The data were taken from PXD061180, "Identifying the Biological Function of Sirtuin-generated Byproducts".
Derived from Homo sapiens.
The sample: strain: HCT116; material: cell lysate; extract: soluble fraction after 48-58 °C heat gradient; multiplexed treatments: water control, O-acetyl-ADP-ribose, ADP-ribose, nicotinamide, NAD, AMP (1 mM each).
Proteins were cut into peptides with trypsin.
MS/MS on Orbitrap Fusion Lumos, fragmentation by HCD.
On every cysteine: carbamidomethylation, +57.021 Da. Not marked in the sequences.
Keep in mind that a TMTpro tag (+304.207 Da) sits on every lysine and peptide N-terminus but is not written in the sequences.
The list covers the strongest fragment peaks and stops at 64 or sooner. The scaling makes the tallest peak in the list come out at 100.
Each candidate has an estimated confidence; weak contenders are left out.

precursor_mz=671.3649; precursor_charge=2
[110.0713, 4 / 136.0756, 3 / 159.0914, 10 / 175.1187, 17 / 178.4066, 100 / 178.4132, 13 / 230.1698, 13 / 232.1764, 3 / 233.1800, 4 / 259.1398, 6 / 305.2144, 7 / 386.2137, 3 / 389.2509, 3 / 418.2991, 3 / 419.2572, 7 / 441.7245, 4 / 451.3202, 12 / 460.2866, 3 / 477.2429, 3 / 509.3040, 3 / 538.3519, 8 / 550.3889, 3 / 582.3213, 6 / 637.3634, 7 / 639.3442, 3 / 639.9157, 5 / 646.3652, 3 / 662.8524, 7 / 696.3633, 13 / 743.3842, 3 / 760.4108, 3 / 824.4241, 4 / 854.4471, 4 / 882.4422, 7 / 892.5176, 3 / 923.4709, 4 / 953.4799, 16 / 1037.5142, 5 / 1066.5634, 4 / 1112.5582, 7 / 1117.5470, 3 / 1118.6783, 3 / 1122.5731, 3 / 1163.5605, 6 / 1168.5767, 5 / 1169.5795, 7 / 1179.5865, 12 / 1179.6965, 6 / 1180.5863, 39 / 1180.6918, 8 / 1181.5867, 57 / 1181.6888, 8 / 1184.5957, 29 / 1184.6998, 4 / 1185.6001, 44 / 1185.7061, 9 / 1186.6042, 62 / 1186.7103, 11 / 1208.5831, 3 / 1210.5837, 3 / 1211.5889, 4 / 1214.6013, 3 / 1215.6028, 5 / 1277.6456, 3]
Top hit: NYNWAITR
Posterior probability: 99%
Mods: only the fixed ones
Share of listed intensity explained: 19%
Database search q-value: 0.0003
Protein: Small ribosomal subunit protein mS26 (MRPS26, Q9BYN8)
Position in protein: 186-193
Measured neutral mass: 1340.715 Da
Labelled peaks:
136.0756  immonium Y
159.0914  immonium W
175.1187  y1
259.1398  y2-NH3
305.2144  cleaved tag
389.2509  y3
419.2572  b1
460.2866  y4
582.3213  b2
646.3652  y5
662.8524  precursor-NH3 2+
696.3633  b3
743.3842  y6-NH3
760.4108  y6
854.4471  a4
882.4422  b4
923.4709  y7
953.4799  b5
1066.5634  b6